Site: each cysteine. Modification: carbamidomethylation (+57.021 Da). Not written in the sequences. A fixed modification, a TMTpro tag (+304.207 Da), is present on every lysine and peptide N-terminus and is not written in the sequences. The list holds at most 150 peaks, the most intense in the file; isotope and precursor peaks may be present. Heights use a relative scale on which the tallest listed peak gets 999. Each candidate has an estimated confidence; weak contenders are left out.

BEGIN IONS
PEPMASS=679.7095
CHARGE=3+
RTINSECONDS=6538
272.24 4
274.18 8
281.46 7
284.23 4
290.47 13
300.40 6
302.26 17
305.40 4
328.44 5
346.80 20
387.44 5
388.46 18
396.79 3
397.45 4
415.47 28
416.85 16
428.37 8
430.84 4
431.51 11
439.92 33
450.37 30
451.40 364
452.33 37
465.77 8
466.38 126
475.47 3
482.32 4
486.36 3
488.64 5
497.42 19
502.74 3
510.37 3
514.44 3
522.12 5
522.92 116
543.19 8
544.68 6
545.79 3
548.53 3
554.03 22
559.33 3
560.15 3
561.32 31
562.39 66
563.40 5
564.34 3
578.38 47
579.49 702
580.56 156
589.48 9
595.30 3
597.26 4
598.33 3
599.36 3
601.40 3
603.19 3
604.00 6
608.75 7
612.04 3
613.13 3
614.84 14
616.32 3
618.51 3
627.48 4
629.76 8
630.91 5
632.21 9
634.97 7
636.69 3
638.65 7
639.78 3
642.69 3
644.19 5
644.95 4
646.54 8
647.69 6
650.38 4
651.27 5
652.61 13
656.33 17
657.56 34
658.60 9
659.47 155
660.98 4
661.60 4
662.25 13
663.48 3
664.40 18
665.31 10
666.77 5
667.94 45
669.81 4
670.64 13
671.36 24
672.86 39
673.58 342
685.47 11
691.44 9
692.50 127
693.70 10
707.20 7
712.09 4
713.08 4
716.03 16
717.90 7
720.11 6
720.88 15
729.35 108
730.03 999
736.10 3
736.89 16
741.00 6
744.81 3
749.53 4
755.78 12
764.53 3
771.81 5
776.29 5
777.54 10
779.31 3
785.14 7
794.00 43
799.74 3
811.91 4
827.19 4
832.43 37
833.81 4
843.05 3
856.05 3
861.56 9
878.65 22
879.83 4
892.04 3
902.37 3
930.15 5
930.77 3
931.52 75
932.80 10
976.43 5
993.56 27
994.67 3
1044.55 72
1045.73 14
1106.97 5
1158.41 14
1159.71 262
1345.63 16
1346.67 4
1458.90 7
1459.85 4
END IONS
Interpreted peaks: 439.92 y4²⁺, 451.40 y1, 452.33 y1 isotope, 466.38 b5²⁺, 522.92 b6²⁺, 554.03 y6²⁺, 561.32 y2-H2O, 562.39 y2-NH3, 563.40 y2-NH3 isotope, 579.49 y2, 667.94 y8-H2O²⁺, 673.58 b8²⁺, 692.50 y3, 730.03 b9²⁺, 794.00 b10²⁺, 832.43 b4, 878.65 y4, 879.83 y4 isotope, 931.52 b5, 993.56 y5, 994.67 y5 isotope, 1044.55 b6, 1045.73 b6 isotope, 1159.71 b7
Candidate peptides:
  GCYFVLDWLQK 99%
PTMs: only the fixed ones
Formula: C84[13C]14H147N17[15N]4O23S
Error: +0.8 ppm
Bonds covered: 7 of 10
Protein match: Ribosomal biogenesis protein LAS1L (LAS1L, Q9Y4W2)
Organism: Homo sapiens
Order not fixed by the main ion series: G1-F4

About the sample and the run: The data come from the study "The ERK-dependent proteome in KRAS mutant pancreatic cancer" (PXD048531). organism=Homo sapiens. The study maps ERK-dependent protein and phosphosite changes in KRAS mutant pancreatic cancer cell lines treated with the selective ERK1/2 inhibitor SCH772984 or DMSO for 1 and 24 h. Each cell line forms one TMTpro 16-plex set (quadruplicates per condition and time), fractionated by high-pH reversed phase and analysed for global proteome and Fe-NTA/TiO2-enriched phosphoproteome. Sample details: material: cultured cells; health: pancreatic ductal adenocarcinoma (KRAS mutant); extract: total peptides (global proteome); multiplexed conditions: SCH772984 1 uM vs vehicle (DMSO), 1 h and 24 h; fraction: 8. The peptides result from digestion with trypsin. Tandem mass spectra were obtained on Orbitrap Fusion Lumos by means of CID fragmentation. Fragment tolerance: 0.5 m/z.